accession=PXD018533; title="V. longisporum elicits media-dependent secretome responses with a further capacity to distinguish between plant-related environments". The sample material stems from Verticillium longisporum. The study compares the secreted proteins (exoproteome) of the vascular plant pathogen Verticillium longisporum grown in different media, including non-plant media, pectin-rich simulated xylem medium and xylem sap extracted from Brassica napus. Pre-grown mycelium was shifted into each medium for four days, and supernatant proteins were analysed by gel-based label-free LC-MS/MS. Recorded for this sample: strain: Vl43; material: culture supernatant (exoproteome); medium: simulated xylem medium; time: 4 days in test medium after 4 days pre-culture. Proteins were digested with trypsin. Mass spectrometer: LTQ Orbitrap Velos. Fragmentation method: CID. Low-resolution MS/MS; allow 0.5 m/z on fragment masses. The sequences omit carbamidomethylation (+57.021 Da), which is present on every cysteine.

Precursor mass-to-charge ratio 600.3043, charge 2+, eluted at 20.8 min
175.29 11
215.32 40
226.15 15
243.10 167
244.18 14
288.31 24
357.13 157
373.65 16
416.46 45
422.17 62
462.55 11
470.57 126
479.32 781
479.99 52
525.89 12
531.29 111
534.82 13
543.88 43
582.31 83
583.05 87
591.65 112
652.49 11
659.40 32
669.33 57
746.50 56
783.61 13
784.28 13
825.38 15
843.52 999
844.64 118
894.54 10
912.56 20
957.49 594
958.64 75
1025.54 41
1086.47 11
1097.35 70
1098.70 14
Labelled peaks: 215.32 -> a2 | 243.10 -> b2 | 288.31 -> y2 | 357.13 -> b3 | 416.46 -> y3 | 422.17 -> y7++ | 470.57 -> y8-H2O++ | 479.32 -> y8++ | 531.29 -> y4 | 543.88 -> y9++ | 591.65 -> precursor-H2O++ | 659.40 -> y5 | 669.33 -> b6 | 746.50 -> y6 | 843.52 -> y7 | 844.64 -> y7 isotope | 912.56 -> b8 | 957.49 -> y8 | 958.64 -> y8 isotope | 1025.54 -> b9
Leading candidate: IENPSQDQLR (99%)
Modified residues: none
Molecular formula: C49H82N16O19
Monoisotopic mass: 1198.5942 Da
Precursor error: -0.1 ppm
Matched intensity: 89%